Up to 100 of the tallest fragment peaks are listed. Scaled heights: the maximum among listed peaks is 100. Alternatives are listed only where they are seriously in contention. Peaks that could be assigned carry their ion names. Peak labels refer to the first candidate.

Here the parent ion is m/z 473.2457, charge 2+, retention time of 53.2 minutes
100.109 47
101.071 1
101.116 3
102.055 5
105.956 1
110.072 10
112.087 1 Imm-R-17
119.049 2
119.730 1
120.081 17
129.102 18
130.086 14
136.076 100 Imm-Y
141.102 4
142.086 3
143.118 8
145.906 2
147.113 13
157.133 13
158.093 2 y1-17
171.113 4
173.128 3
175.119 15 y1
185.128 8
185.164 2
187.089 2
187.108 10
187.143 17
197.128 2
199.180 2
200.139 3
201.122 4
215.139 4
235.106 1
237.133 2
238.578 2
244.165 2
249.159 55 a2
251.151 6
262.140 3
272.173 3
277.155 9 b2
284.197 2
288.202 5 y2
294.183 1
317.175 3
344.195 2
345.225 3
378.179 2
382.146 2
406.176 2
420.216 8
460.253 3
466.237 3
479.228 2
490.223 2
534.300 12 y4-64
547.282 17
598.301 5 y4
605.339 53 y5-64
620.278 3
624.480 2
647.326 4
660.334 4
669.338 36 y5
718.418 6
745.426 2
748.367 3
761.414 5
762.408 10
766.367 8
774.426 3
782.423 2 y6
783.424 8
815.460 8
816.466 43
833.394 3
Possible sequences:
#1 YLAYM[Oxidation]LR	secure, 99%
Mods: oxidation on M5; Molecular formula: C44H68N10O11S; Mass error: -2.2 ppm; Matched intensity: 42%; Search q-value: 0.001; Protein match: Glyceraldehyde-3-phosphate dehydrogenase (Gapdh3, Q7JY07); Organism: Drosophila melanogaster; Order not shown by the fragments: Y4-M5

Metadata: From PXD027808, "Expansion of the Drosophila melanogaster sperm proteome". Organism(s): Drosophila melanogaster. Recorded for this sample: strain: w1118; material: sperm from seminal vesicles; time: 7 days old; medium: cornmeal medium. The proteins were cleaved with trypsin. Instrument used: Q Exactive.